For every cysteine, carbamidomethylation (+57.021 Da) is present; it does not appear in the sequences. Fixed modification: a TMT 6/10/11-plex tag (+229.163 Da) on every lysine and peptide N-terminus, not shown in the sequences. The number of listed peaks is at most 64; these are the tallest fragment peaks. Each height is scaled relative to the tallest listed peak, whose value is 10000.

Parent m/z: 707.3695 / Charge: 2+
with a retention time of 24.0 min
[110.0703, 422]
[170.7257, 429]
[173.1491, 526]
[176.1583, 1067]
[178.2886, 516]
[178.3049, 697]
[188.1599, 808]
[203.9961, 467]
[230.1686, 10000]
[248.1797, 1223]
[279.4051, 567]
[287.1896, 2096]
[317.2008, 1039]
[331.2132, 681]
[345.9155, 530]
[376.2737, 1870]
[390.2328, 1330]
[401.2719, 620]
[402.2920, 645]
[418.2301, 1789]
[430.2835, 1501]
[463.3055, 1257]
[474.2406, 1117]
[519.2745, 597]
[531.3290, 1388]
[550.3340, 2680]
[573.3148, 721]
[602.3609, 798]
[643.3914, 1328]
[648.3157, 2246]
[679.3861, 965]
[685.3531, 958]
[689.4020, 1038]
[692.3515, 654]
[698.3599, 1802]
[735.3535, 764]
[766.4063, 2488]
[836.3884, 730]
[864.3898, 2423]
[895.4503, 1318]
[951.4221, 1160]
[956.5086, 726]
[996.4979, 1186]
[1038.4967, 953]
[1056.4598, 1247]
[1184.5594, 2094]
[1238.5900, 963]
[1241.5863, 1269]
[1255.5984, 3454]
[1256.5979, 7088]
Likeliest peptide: GMTESESSK [very strong]
PTMs: only the fixed ones
Molecular formula: C52[13C]8H102N12[15N]2O22S
Precursor error: +1.5 ppm
Share of listed intensity explained: 48%
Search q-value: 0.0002
Protein match: Zinc transporter ZIP10 (Slc39a10, Q6P5F6)
Taxon: Mus musculus
Annotation:
| m/z | ion |
|---|---|
| 376.27 | y1 |
| 463.31 | y2 |
| 550.33 | y3 |
| 679.39 | y4 |
| 766.41 | y5 |
| 895.45 | y6 |
| 996.50 | y7 |
| 287.19 | b1 |
| 418.23 | b2 |
| 519.27 | b3 |
| 648.32 | b4 |
| 735.35 | b5 |
| 864.39 | b6 |
| 951.42 | b7 |
| 390.23 | a2 |
| 698.36 | prec-H2O^2 |
| 230.17 | cleaved tag |

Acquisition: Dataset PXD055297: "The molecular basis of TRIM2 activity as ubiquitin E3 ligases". The study covers Homo sapiens and Mus musculus. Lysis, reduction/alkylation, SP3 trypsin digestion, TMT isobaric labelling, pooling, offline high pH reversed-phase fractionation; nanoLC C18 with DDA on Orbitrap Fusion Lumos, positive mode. Sample details: method: TMT isobaric labelling, high pH reversed-phase fractionation, nanoLC-MS/MS DDA; fraction: fraction 7. Protease: trypsin. Fragmentation method: HCD.